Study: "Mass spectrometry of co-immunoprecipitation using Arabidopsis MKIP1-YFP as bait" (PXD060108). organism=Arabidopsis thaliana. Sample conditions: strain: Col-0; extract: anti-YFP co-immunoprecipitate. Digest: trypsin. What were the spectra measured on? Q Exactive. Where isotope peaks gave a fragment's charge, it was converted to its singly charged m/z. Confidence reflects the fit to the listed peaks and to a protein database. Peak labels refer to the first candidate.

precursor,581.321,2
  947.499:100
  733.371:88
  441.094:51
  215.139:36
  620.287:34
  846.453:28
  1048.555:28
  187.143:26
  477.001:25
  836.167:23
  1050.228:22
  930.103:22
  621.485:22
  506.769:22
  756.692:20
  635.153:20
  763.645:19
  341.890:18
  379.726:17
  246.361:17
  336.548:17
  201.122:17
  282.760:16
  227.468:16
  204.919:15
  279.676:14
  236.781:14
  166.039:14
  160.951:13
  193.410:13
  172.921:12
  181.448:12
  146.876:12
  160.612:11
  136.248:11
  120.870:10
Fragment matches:
* 620.29 = y5
* 733.37 = y6 +L
* 846.45 = y7 +L
* 947.50 = y8 +T
* 1048.56 = y9 +T
* 215.14 = b2 +LT
* 187.14 = a2
First choice: LTTLLEETNK (confidence 99%)
Mods: none
Chemical formula: C50H88N12O19
Cleavages seen: 5 of 9
Observed mass: 1160.627 Da
Stretches of unproven order: E6-K10